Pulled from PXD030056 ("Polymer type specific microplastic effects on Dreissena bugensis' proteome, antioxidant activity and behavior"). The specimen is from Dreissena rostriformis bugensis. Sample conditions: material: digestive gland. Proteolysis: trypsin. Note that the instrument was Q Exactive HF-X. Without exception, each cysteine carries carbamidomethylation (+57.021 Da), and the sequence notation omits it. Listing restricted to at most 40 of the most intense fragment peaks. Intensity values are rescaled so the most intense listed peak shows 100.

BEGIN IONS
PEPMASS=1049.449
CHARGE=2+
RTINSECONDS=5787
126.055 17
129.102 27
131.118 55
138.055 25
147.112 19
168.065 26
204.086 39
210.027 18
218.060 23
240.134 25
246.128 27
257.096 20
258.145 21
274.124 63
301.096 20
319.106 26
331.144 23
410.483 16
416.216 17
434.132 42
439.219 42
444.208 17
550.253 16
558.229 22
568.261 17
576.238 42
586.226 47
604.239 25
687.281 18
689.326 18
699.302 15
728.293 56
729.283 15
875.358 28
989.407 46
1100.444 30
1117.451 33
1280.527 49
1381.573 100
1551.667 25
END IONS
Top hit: ICGTDGITYQNFCEYEK (confidence 99%)
Formula: C90H132N22O32S2
Matched intensity: 67%
Cleavages seen: 13 of 16
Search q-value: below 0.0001
Neutral mass: 2096.883 Da
Matched peaks: 129.102 y1-H2O | 147.112 y1 | 218.060 CG internal | 246.128 a2 | 258.145 y2-H2O | 274.124 b2 | 301.096 CGT-H2O internal | 319.106 CGT internal | 331.144 b3 | 434.132 CGTD internal | 439.219 y3 | 550.253 y4-H2O | 568.261 y4 | 586.226 b6-H2O | 604.239 b6 | 728.293 y5 | 875.358 y6 | 989.407 y7 | 1100.444 y8-NH3 | 1117.451 y8 | 1280.527 y9 | 1381.573 y10 | 1551.667 y12